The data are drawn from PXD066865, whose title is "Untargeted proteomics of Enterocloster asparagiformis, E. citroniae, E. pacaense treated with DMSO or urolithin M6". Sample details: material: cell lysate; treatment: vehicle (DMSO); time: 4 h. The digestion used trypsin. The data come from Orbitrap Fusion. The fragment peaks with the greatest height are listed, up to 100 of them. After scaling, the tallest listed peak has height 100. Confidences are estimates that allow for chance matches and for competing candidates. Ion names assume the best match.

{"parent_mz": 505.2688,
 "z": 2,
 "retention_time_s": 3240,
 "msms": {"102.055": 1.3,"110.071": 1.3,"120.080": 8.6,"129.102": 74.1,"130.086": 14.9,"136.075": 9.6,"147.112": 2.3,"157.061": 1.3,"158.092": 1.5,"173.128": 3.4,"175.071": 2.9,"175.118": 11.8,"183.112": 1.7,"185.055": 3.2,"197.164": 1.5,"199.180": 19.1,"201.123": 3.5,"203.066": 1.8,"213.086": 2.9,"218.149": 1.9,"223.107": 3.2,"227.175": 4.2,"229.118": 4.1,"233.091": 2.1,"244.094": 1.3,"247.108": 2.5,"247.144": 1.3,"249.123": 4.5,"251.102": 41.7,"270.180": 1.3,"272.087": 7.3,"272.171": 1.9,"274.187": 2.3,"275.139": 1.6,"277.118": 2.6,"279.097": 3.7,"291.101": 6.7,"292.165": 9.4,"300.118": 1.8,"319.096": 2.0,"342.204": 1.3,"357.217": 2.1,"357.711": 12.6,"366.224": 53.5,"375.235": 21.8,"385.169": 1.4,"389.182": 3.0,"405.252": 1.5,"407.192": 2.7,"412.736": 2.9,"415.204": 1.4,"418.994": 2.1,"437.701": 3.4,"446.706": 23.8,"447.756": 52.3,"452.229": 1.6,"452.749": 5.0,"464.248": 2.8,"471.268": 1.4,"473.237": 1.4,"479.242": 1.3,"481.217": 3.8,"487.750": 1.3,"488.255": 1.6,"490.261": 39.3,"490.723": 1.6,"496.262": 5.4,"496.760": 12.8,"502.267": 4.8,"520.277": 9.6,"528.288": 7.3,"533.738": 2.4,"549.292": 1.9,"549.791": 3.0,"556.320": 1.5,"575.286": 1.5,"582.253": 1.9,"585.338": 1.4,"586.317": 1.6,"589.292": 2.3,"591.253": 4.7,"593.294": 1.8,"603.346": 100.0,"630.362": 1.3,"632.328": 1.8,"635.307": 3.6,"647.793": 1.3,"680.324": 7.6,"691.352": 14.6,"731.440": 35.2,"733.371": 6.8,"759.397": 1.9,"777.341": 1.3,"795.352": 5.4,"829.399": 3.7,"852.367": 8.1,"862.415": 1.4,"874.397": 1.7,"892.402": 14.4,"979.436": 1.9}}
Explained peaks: y_1+ at 175.118, y_2+ at 274.187, y_3+ at 375.235, y_4+ at 490.261, y_5+ at 603.346, y_6+ at 731.440, y_6++ at 366.224, y_7++ at 447.756, b_2+ at 279.097, b_3+ at 407.192, b_4+ at 520.277, b_5+ at 635.307, y_1-NH3+ at 158.092, y_4-NH3+ at 473.237, y_5-H2O+ at 585.338, y_5-NH3+ at 586.317, y_6-H2O++ at 357.217, y_6-NH3++ at 357.711, b_3-H2O+ at 389.182, b_4-H2O+ at 502.267, a_2+ at 251.102, precursor-H2O++ at 496.262, precursor-NH3++ at 496.760, internal TV-CO at 173.128, internal TV-H2O at 183.112, internal TV at 201.123, internal LD at 229.118, internal YK at 292.165, internal YKL at 405.252, imm Y at 136.075
Best match: DYKLDTVR, confident
PTMs: none | Monoisotopic mass: 1008.5240 Da | Bond coverage: 7 of 7 | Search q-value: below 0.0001